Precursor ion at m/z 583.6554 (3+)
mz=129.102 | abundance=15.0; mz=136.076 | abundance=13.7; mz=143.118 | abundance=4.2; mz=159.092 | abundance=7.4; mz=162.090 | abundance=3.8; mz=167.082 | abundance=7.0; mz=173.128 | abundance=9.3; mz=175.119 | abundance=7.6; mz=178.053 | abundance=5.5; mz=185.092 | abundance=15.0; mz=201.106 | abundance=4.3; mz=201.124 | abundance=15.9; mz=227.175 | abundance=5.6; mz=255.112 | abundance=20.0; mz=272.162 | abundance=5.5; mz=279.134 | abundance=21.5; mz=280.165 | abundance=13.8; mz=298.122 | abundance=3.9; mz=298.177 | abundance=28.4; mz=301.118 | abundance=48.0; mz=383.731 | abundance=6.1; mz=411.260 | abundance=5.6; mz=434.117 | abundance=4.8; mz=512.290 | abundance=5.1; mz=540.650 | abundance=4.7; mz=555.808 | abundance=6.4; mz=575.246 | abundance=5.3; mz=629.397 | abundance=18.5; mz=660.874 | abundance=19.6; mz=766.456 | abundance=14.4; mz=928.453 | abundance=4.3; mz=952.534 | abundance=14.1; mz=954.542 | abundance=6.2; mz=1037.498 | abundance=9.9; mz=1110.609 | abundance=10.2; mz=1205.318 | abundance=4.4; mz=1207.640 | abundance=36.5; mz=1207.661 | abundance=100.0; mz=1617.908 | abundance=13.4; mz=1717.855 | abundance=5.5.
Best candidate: MPSLLPSAWHDLLIR
Probability: 0.99
Mods: none
Elemental formula: C81H129N21O20S
Theoretical neutral mass: 1747.9443 Da
Error: +0.0 ppm
Explained intensity: 60%
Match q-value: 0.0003
Assigned peaks: y1+ (175.119), y5+ (629.397), y6+ (766.456), y6++ (383.731), y7+ (952.534), y8++ (512.290), y9+ (1110.609), y9++ (555.808), y10+ (1207.661), y11++ (660.874), y14+ (1617.908), b3-H2O+ (298.122), a2+ (201.106), internal PS-H2O (167.082), internal SL-CO (173.128), internal PS (185.092), internal SL (201.124), internal LL (227.175), internal PSL-H2O (280.165), internal PSL (298.177), internal PSLL (411.260), W immonium (159.092)

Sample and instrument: Sample source (organism): Nematostella vectensis. Proteolysis: trypsin. Measurements were performed with Q Exactive as the instrument. Fragments with a clear isotope pattern were recalculated as singly charged ions.